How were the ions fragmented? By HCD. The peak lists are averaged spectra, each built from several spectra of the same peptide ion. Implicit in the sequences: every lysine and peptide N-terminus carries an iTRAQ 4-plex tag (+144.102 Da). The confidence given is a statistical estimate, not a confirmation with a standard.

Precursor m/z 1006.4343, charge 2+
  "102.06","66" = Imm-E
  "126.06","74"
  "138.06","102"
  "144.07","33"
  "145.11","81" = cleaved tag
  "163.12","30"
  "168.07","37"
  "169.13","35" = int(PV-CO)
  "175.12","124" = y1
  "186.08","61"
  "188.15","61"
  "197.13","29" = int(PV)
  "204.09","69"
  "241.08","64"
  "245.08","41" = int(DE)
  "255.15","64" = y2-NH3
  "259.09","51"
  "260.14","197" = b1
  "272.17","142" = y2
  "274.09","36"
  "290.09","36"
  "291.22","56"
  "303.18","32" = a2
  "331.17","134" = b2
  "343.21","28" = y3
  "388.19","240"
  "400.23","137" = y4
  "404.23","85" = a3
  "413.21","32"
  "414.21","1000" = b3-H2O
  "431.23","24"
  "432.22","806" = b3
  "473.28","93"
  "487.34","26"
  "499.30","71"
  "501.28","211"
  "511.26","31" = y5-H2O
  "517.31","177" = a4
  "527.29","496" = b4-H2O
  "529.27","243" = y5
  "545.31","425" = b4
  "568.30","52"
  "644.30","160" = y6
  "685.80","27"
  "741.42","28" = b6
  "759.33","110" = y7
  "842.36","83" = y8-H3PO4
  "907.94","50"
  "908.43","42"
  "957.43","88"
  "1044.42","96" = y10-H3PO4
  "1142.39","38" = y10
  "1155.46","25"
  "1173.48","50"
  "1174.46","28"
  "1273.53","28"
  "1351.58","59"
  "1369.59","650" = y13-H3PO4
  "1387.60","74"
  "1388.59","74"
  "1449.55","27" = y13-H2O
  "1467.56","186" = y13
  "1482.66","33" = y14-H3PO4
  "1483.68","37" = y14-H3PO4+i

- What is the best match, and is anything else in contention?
  DATIPVESDT[Phospho]DDEGAPR 0.85 / DATIPVES[Phospho]DTDDEGAPR 0.15